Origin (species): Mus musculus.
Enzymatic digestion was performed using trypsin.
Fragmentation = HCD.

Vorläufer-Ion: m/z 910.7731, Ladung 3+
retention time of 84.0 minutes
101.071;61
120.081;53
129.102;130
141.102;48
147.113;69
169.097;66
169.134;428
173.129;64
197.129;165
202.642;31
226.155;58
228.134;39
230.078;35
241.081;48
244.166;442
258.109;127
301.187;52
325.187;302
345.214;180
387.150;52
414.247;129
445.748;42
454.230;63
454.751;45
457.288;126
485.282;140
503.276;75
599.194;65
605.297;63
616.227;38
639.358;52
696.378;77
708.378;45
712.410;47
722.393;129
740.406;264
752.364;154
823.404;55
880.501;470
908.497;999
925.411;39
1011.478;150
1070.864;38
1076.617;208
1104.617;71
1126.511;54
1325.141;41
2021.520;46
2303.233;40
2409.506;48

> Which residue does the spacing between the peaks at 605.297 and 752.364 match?
The match is phenylalanine (F): gap 147.067, residue mass 147.068.

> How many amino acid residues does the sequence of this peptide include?
It has 26 residues.

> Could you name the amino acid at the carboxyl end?
K (lysine).

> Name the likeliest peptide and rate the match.
SLGRAPGTPAPVQEENDSTAFMETPK, probability 0.99

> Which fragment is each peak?
147.11 y1 | 244.17 y2 | 345.21 y3 | 605.30 y5 | 752.36 y6 | 823.40 y7 | 1011.48 y9 | 1126.51 y10 | 414.25 b4 | 485.28 b5 | 639.36 b7 | 740.41 b8 | 908.50 b10 | 454.75 b10++ | 503.28 b11++ | 1104.62 b12 | 129.10 y1-H2O | 226.16 y2-H2O | 722.39 b8-H2O | 445.75 b10-H2O++ | 173.13 a2 | 457.29 a5 | 712.41 a8 | 880.50 a10 | 1076.62 a12 | 141.10 internal-AP-CO | 169.10 internal-AP | 169.13 internal-PV-CO | 197.13 internal-PV | 228.13 internal-VQ | 230.08 internal-ND | 258.11 internal-QE | 325.19 internal-PVQ | 387.15 internal-QEE | 454.23 internal-PVQE | 101.07 immonium Q | 120.08 immonium F

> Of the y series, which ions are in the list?
y1, y2, y3, y5, y6, y7, y9 and y10.